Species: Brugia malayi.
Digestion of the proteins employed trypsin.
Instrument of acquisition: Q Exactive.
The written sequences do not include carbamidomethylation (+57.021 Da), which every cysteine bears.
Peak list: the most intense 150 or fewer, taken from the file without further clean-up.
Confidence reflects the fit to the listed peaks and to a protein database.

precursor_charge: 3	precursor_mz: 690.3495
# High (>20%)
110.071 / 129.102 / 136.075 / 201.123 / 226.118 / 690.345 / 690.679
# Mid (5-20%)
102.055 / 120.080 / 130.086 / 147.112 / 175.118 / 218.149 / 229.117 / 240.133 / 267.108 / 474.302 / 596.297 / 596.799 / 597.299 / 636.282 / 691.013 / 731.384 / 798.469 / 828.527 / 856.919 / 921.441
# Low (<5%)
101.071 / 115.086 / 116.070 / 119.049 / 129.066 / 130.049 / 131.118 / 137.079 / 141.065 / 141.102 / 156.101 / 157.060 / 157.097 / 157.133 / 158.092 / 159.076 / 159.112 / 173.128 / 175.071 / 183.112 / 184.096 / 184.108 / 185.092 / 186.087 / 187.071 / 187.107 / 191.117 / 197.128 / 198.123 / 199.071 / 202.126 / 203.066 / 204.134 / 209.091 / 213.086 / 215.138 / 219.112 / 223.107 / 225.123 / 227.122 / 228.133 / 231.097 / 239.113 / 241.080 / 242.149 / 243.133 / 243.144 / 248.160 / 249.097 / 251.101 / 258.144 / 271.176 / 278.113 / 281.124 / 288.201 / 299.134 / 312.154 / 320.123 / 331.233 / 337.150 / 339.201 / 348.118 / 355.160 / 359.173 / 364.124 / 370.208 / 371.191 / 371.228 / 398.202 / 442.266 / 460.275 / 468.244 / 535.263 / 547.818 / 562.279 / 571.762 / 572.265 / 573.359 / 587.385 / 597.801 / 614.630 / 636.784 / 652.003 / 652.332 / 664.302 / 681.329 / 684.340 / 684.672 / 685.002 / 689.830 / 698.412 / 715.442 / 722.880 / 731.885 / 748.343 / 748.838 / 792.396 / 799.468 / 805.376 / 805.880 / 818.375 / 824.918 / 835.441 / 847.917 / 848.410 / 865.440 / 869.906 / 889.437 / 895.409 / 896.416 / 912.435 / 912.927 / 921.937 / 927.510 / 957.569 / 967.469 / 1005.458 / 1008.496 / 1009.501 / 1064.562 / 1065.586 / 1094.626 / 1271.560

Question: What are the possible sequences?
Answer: DSYNKPSNVHEPQIELAK
P(correct): 0.99
Also possible: none found

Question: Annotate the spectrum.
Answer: 147.11 y1, 218.15 y2, 331.23 y3, 460.28 y4, 573.36 y5, 798.47 y7, 927.51 y8, 1064.56 y9, 731.38 y13++, 652.00 y17+++, 203.07 b2, 1005.46 b9, 571.76 b10++, 1271.56 b11, 636.28 b11++, 748.84 b13++, 805.38 b14++, 869.91 b15++, 129.10 y1-H2O, 130.09 y1-NH3, 201.12 y2-NH3, 442.27 y4-H2O, 348.12 b3-H2O, 175.07 a2, 684.34 prec-H2O+++, 684.67 prec-NH3+++, 690.35 prec+++, 281.12 int. PSN-H2O, 299.13 int. PSN, 337.15 int. EPQ-H2O, 339.20 int. PQI, 355.16 int. EPQ, 371.19 int. QIE, 398.20 int. PSNV, 468.24 int. EPQI, 535.26 int. PSNVH, 664.30 int. PSNVHE, 101.07 immonium Q, 102.06 immonium E, 110.07 immonium H, 136.08 immonium Y, 137.08 immonium Y M+1, 202.13 y2-NH3 M+1, 572.27 b10++ M+1, 636.78 b11++ M+1, 652.33 y17+++ M+1, 685.00 prec-NH3+++ M+1, 690.68 prec+++ M+1, 691.01 prec+++ M+2, 731.89 y13++ M+1, 799.47 y7 M+1, 805.88 b14++ M+1
Probably co-isolated: DLEENNM(ox)NHELQISVLR/3 at m/z 690.67, with 175.12 y1, 229.12 b2, 288.20 y2, 474.30 y4, 587.39 y5, 715.44 y6, 828.53 y7, 957.57 y8, 1094.63 y9